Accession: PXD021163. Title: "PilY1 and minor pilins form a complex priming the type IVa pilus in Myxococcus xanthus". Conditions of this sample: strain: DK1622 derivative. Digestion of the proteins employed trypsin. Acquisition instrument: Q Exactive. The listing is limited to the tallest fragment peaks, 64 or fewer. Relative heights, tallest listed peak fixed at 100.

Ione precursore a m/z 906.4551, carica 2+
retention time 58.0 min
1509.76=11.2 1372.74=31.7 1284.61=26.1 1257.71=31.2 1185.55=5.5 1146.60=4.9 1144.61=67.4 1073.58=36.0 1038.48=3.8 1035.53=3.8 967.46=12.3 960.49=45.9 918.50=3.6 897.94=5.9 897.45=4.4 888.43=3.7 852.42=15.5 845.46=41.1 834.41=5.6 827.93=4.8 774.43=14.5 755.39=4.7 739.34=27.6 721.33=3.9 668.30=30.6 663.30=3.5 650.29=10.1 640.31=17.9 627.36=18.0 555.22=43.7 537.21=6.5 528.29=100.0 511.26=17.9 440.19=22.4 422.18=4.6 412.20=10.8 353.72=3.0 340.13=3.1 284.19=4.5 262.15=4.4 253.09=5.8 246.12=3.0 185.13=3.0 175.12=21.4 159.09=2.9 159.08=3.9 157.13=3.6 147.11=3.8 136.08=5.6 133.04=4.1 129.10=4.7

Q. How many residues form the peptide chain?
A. Peptide length = 17 residues.

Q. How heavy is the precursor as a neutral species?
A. Take the m/z, subtract 1.00728, multiply what remains by 2, and you get 1810.896 Da.

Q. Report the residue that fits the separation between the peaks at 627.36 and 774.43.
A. The spacing of 147.07 matches phenylalanine (F), whose residue mass is 147.07.

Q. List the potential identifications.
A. {"GTGSHDIAIDAFVPQQR": 0.99}

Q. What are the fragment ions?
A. 175.12 y1, 528.29 y4, 627.36 y5, 774.43 y6, 845.46 y7, 960.49 y8, 1073.58 y9, 1144.61 y10, 1257.71 y11, 1372.74 y12, 1509.76 y13, 755.39 y13²⁺, 159.08 b2, 440.19 b5, 555.22 b6, 668.30 b7, 739.34 b8, 852.42 b9, 967.46 b10, 1038.48 b11, 1185.55 b12, 1284.61 b13, 511.26 y4-NH3, 422.18 b5-H2O, 537.21 b6-H2O, 650.29 b7-H2O, 721.33 b8-H2O, 834.41 b9-H2O, 412.20 a5, 640.31 a7, 897.45 prec-H2O²⁺, 897.94 prec-NH3²⁺, 157.13 internal-IA-CO, 185.13 internal-IA, 253.09 internal-HD, 340.13 internal-SHD

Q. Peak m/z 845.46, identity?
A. Ion: y7. m/z: 845.46. Corresponds to the last 7 residues (AFVPQQR), charge 1+.